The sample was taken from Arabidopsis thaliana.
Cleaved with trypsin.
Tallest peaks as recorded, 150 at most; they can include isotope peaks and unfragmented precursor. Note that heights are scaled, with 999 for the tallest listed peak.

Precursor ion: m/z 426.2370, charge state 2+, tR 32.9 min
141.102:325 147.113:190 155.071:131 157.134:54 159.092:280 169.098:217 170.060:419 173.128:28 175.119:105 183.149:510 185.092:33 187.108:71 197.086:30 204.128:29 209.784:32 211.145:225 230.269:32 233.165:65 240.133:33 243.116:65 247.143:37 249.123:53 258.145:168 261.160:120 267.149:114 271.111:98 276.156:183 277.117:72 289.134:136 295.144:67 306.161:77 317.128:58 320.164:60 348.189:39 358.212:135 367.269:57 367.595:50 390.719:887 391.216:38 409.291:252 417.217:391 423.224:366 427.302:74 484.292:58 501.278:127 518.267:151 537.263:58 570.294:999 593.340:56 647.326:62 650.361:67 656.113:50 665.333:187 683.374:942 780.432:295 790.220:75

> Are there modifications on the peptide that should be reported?
No modifications to list.

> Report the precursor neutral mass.
Subtract 1.00728 from the m/z and multiply the result by 2: 850.459 Da.

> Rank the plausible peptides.
1. APIFFEK, probability 99%

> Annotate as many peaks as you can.
570.294 y4; 683.374 y5; 390.719 y6(2+); 183.149 internal PI-CO; 423.224 y3; 141.102 a2; 780.432 y6; 211.145 internal PI; 169.098 b2; 147.113 y1; 276.156 y2; 258.145 y2-H2O; 358.212 internal PIF; 261.160 internal IF; 267.149 internal FF-CO; 277.117 internal FE; 295.144 internal FF; 233.165 internal IF-CO; 249.123 internal FE-CO

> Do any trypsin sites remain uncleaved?
None.

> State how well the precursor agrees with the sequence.
m/z calculated: 426.2367. Resulting error: +0.7 ppm.